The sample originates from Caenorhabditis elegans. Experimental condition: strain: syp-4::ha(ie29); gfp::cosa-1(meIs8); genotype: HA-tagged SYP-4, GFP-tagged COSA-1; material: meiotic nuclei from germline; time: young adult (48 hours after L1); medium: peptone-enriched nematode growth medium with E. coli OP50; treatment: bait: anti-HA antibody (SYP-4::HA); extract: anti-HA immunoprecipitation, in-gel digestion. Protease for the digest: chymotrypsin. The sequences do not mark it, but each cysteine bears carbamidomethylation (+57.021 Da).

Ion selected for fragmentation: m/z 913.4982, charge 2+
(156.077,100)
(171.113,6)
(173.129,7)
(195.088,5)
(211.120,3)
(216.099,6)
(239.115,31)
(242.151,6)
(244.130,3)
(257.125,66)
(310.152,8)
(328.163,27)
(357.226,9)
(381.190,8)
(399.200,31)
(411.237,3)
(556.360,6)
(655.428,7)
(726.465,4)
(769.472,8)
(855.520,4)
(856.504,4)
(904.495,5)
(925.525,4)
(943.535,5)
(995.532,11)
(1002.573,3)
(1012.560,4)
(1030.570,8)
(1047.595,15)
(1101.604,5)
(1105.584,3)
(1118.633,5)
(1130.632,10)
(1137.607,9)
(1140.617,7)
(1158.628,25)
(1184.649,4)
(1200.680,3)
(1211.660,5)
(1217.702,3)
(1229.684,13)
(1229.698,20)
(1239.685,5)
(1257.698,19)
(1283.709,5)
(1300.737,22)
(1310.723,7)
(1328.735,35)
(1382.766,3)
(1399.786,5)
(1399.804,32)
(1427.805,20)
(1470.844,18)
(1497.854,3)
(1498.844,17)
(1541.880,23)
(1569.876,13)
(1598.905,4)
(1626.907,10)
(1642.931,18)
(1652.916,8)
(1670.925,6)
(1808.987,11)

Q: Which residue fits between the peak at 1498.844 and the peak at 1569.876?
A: Gap of 71.032 observed, consistent with residue mass 71.037 for alanine (A).

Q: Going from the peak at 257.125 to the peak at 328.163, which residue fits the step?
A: Here the gap is 71.038, a match for alanine (A) with its residue mass of 71.037.

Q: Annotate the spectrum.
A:
156.077: y1
257.125: y2
1328.735: b13
1399.804: a14
239.115: y2-H2O
399.200: y4
328.163: y3
1158.628: b11
1541.880: a16
1300.737: a13
1427.805: b14
1229.698: a12
1257.698: b12
1470.844: a15
1642.931: a17
1498.844: b15
1569.876: b16
1130.632: a11
357.226: b3
769.472: b7
381.190: y4-H2O
1652.916: b17-H2O
1030.570: b10
310.152: y3-H2O
655.428: b6
1140.617: b11-H2O
1310.723: b13-H2O
173.129: a2
1670.925: b17
556.360: b5
171.113: internal VA
242.151: internal AVA
216.099: internal SQ
1239.685: b12-H2O
904.495: parent-H2O++
943.535: b9
1012.560: b10-H2O
925.525: b9-H2O
856.504: b8
1002.573: a10
411.237: b4-NH3
244.130: internal AAT

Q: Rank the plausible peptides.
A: TVRAKVNSSSQVAVAATH (99%)

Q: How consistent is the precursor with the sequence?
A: The computed m/z is 913.4976; the error is therefore +0.7 ppm.

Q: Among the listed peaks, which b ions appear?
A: b3, b5, b6, b7, b8, b9, b10, b11, b12, b13, b14, b15, b16 and b17.

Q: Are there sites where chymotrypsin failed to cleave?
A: Missed cleavages: none.

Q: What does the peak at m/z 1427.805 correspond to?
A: What appears at m/z 1427.805 is b14, namely the first 14 residues (TVRAKVNSSSQVAV), charge 1+.